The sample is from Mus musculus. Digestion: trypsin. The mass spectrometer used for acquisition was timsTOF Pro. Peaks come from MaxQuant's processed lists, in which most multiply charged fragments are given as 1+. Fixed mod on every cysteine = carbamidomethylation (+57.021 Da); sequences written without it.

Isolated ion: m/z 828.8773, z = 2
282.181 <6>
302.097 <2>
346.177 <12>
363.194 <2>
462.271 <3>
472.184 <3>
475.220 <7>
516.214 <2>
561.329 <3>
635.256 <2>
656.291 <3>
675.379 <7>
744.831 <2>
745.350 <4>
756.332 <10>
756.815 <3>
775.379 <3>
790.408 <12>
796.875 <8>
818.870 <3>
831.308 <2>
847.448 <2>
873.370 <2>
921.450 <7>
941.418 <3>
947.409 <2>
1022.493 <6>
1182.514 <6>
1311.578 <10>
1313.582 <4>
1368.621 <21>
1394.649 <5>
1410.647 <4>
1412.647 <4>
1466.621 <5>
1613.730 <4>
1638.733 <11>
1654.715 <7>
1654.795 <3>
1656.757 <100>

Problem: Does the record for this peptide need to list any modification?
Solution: Yes, modified as follows: oxidation on M1 and deamidation on N8.

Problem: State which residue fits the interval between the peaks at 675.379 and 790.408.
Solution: A gap of 115.029 fits asparagine (N) with deamidation, residue mass 115.027.

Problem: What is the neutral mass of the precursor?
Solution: Neutral mass = 2 × (m/z − 1.00728) = 1655.740 Da.

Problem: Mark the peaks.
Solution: 282.18 b3-CH4SO, 346.18 b3, 363.19 y3, 462.27 y4, 475.22 b4, 561.33 y5, 635.26 b5, 656.29 y11++, 675.38 y6, 790.41 y7, 796.88 precursor-CH4SO++, 921.45 y8, 1022.49 y9, 1182.51 y10, 1311.58 y11, 1410.65 y12

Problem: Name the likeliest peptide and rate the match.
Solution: M[+15.9949]VVECTMN[+0.9840]NVVSTR
Confidence: probable, 95%